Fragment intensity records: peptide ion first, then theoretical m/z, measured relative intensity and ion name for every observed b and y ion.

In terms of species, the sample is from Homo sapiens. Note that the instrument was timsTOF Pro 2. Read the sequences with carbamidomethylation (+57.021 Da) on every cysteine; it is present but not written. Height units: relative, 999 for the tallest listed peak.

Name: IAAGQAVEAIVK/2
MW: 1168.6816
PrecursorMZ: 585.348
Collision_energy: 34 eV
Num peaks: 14
246.181 486 y2
256.166 506 b3
430.302 388 y4
441.246 598 b5
512.283 296 b6
559.345 999 y5
658.413 532 y6
729.451 657 y7
740.394 453 b8
811.431 355 b9
857.509 368 y8
914.531 559 y9
985.568 697 y10
1056.605 355 y11

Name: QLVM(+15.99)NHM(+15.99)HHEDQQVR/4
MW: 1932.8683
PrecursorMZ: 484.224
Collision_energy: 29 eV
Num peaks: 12
402.246 679 y3
456.220 867 y7++
524.750 923 y8++
530.305 631 y4
598.267 999 y9++
645.331 594 y5
666.797 735 y10++
723.818 811 y11++
774.374 594 y6
797.336 490 y12++
911.433 547 y7
1048.492 735 y8

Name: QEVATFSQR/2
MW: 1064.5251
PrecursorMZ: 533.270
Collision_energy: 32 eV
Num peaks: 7
428.214 819 b4
537.278 522 y4
638.326 999 y5
709.363 909 y6
808.431 522 y7
891.421 549 b8
937.474 522 y8

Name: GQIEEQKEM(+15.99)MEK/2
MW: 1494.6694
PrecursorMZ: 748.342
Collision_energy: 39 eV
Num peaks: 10
299.171 573 b3
557.257 988 b5
683.274 932 y5
811.369 359 y6
813.410 674 b7
939.427 471 y7
942.453 236 b8
1068.470 999 y8
1197.513 853 y9
1310.597 370 y10

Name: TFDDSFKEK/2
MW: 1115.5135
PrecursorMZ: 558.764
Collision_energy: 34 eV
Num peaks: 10
249.123 325 b2
404.250 744 y3
479.177 137 b4
551.319 189 y4
566.209 273 b5
638.351 438 y5
753.378 443 y6
868.405 999 y7
970.415 245 b8
1015.473 179 y8

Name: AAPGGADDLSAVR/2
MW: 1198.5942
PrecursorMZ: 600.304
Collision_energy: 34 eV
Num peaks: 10
354.177 647 b5
432.257 453 y4
545.341 749 y5
660.367 684 y6
775.394 999 y7
846.432 537 y8
903.453 814 y9
960.474 786 y10
1057.527 509 y11
1128.564 684 y12

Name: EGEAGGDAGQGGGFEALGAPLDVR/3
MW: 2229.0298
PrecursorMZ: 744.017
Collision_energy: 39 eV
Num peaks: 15
387.151 999 b4
389.214 758 y3
599.351 941 y5
670.388 342 y6
687.258 333 b8
727.410 591 y7
744.279 641 b9
840.494 666 y8
872.338 691 b10
911.531 483 y9
986.381 816 b12
1043.402 267 b13
1190.471 416 b14
1319.513 416 b15
1543.786 458 y16

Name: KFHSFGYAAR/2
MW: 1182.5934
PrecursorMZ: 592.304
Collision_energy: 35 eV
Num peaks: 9
413.230 999 b3
537.278 102 y5
647.330 296 b5
684.346 693 y6
771.378 928 y7
908.437 92 y8
938.452 92 b8
1009.489 387 b9
1055.506 795 y9

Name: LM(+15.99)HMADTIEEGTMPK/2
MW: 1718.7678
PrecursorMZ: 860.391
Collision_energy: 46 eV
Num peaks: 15
261.127 894 b2
375.206 200 y3
398.186 778 b3
529.226 620 b4
533.275 715 y5
600.263 999 b5
791.360 799 y7
904.444 579 y8
929.422 463 b8
1005.492 315 y9
1058.464 189 b9
1120.519 757 y10
1191.556 652 y11
1244.529 463 b11
1322.597 547 y12

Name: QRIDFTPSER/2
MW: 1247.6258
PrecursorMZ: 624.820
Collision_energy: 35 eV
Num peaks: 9
304.162 518 y2
488.246 271 y4
513.278 752 b4
660.346 999 b5
736.362 265 y6
761.394 364 b6
964.473 487 y8
1074.521 74 b9
1120.575 253 y9

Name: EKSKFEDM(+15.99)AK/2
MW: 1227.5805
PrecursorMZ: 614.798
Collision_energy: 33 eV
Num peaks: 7
473.272 451 b4
609.255 322 y5
749.383 242 b6
756.323 999 y6
864.410 564 b7
884.418 516 y7
971.450 370 y8